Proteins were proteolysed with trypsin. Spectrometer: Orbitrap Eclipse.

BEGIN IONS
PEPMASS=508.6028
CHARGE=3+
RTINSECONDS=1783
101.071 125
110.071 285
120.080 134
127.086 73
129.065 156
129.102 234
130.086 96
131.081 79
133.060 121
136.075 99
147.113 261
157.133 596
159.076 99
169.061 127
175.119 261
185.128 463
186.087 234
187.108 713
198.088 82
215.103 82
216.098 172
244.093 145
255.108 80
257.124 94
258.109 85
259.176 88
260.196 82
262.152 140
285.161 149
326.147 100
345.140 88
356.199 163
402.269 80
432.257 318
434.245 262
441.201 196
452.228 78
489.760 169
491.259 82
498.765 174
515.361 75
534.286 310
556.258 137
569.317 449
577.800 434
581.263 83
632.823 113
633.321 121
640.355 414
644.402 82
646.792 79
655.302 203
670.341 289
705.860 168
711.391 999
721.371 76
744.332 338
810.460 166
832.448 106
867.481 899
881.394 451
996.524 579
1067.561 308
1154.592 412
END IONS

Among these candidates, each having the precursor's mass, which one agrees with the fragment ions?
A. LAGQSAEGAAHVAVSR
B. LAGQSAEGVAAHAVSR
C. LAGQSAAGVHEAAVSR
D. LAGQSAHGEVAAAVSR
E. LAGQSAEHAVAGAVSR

The answer is B.

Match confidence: 0.99
Labelled peaks: y7+ (711.39); y9+ (867.48); VS internal (187.11); a2+ (157.13); y10+ (996.52); b2+ (185.13); y5+ (569.32); y12++ (577.80); y6+ (640.36); y12+ (1154.59); y4+ (432.26); y11++ (534.29); y11+ (1067.56); y14++ (670.34); H immonium (110.07); y9++ (434.25); y1+ (175.12); GQ internal (186.09); y10++ (498.77); QS internal (216.10); y10-H2O++ (489.76); y15++ (705.86); y8+ (810.46); y7++ (356.20); AG internal (129.07); y5++ (285.16); y2+ (262.15); Q immonium (101.07); y13-NH3++ (633.32); y13-H2O++ (632.82); SA internal (159.08); AGQ internal (257.12); SAEG internal (345.14); AEG internal (258.11); QS-H2O internal (198.09); SA-CO internal (131.08)